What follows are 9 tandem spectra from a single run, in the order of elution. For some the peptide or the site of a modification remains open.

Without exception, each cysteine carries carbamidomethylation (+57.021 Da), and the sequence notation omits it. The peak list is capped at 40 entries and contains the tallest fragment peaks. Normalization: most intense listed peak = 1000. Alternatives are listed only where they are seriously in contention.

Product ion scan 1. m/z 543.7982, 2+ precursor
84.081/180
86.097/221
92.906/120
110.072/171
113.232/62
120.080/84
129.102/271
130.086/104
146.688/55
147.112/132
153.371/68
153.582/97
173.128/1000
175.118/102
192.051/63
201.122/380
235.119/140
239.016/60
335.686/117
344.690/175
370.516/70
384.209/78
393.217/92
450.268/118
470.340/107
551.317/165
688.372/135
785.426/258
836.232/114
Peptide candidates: unassigned

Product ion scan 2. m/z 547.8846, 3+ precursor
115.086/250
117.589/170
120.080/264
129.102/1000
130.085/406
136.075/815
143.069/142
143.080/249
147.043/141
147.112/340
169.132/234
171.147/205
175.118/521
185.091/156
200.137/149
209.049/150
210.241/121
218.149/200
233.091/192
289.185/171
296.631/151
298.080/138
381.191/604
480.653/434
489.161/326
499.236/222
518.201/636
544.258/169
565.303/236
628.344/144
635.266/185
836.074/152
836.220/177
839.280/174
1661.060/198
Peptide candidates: not identified

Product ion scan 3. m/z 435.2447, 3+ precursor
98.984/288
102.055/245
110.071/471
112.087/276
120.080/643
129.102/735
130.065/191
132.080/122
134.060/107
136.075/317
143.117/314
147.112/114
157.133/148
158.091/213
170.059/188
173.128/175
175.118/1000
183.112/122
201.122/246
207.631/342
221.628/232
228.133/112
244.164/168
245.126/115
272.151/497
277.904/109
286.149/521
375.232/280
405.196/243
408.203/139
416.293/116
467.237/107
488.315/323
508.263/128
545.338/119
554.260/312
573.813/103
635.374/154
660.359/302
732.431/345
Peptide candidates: no confident match

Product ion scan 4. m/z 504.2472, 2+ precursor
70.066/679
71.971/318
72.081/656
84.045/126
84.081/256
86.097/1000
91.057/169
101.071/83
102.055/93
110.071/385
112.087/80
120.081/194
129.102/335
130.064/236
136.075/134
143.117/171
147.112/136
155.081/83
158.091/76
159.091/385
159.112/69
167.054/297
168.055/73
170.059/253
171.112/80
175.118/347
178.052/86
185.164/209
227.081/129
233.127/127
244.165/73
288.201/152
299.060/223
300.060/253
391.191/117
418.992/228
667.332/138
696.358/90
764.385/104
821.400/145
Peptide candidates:
1) WGPYLSER (very likely, 90%)
Mods: none
Bond coverage: 5 of 7
Protein: Mannosylglycerate hydrolase MGH1-like glycoside hydrolase domain-containing protein (NITMOv2_0996, A0A0K2G902)
Marked peaks: y1 at 175.118; y3 at 391.191; y5 at 667.332; y6 at 764.385; y7 at 821.400; y1-NH3 at 158.091; imm P at 70.066; imm E-H2O at 84.045; imm L/I at 86.097; imm E at 102.055; imm R-NH3 at 112.087; imm Y at 136.075; imm W at 159.091

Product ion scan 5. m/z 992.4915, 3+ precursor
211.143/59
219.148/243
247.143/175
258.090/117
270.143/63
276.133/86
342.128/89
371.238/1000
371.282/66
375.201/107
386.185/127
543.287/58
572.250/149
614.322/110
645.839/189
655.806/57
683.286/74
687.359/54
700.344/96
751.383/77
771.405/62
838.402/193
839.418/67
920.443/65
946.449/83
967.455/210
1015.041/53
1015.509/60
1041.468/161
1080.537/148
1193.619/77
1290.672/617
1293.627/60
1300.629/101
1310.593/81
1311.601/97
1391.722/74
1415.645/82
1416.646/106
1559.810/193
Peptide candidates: not identified
Part of the spectrum fits: VFQPCKADKPEDPATPIIESHAGDPVR/3 at m/z 992.16, with b2 at 247.143; y3 at 371.238; b3 at 375.201; y5 at 543.287; y6 at 614.322; y7 at 751.383; b8 at 946.449; y9 at 967.455; y10 at 1080.537; y12 at 1290.672; b11 at 1300.629; y13 at 1391.722; y15 at 1559.810

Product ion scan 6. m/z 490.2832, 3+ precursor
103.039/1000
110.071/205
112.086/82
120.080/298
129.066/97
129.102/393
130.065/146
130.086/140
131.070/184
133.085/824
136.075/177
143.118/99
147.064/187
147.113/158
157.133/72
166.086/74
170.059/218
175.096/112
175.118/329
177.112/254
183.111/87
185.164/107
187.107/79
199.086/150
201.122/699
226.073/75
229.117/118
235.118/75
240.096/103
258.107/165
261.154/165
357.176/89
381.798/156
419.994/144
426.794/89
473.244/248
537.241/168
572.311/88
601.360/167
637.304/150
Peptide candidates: unknown

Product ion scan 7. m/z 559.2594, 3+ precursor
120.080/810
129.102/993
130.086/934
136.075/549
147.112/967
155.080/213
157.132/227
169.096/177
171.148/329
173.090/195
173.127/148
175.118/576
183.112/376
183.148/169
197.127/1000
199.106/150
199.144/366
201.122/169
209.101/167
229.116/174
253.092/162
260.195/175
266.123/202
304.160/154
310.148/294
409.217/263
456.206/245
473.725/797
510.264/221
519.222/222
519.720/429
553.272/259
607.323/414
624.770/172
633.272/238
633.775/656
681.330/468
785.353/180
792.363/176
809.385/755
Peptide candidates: unassigned

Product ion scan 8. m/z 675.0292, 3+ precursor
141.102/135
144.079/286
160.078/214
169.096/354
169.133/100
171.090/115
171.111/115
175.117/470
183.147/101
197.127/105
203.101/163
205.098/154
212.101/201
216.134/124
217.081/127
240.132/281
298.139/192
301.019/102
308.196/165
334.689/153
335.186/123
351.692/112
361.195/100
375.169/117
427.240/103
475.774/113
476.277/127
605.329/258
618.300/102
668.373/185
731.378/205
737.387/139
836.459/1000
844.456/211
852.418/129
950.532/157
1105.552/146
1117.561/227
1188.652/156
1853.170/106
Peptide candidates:
1) TEPAEPPLPAALPAPVAPER (toss-up, 55%)
Marked peaks: y1 at 175.117; y6 at 668.373; y6²⁺ at 334.689; y8 at 836.459; y12 at 1188.652; a2 at 203.101; int(PAA) at 240.132; int(EPA) at 298.139; int(PPL) at 308.196; int(PAEPPL) at 605.329

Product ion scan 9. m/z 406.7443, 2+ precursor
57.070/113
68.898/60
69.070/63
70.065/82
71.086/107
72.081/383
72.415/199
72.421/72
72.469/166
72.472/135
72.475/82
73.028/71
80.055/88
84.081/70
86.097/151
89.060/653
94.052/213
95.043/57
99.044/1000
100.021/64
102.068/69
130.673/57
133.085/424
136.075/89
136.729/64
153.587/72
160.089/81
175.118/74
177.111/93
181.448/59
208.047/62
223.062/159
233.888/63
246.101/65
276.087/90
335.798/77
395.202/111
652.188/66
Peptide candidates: no peptide assigned

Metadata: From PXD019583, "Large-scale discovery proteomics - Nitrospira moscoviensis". Organism of origin: Nitrospira moscoviensis. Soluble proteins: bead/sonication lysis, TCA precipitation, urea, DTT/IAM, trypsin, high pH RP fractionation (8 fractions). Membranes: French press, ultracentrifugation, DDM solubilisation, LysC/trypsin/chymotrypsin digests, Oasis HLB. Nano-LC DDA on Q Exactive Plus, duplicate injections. Experimental condition: run type: fraction series; strain: M-1; genome: NZ_CP011801.1; material: cells; medium: NOB mineral salts medium with nitrite; setting: membrane bioreactor, steady state; extract: soluble protein fraction, high pH reversed-phase fractionated; fraction: high pH fraction 4. Peptides were produced with trypsin as the protease.